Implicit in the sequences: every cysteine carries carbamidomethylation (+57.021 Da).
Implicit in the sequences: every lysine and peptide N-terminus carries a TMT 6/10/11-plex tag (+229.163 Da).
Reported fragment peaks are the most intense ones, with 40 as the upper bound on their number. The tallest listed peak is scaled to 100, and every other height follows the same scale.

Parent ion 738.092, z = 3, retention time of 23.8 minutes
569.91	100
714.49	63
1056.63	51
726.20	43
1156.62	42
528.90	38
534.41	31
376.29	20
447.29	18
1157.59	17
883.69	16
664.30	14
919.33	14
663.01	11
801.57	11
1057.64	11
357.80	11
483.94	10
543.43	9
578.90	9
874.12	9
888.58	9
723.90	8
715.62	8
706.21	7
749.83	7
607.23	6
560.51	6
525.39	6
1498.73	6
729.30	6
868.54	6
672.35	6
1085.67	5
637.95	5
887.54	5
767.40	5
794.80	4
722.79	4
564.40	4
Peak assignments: 376.29 (y1 +K); 447.29 (y2 +A); 560.51 (y3 +L); 714.49 (y5 +PG); 357.80 (y5++); 801.57 (y6 +S); 888.58 (y7 +S); 1056.63 (y9 +PA); 528.90 (y9++); 564.40 (y10++ +A); 672.35 (b4); 1085.67 (b9); 1156.62 (b10 +A); 578.90 (b10++); 663.01 (b12++ +PA); 1498.73 (b14 +SS); 749.83 (b14++); 883.69 (b17++ +PGL); 919.33 (b18++ +A); 525.39 (b3-H2O); 534.41 (b9-H2O++); 569.91 (b10-H2O++); 543.43 (b3 or b9++); 715.62 (y5 13C); 1057.64 (y9 13C); 1157.59 (b10 13C)
Peptide matches:
- VTLEGPSATAPASSPGLAK (0.99)
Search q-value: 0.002 | Organism: Homo sapiens | Precursor neutral mass: 2211.254 Da | Order taken from the database: V1-E4, G5-T9, P11-A12, P15-G16

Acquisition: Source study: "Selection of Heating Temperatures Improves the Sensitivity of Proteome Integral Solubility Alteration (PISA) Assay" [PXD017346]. The analysed material came from Homo sapiens. Conditions of this sample: material: cell line lysate. Digestion: trypsin. Instrument: Orbitrap Fusion (fragmentation by CID). Fragment m/z values are accurate only to about 0.5.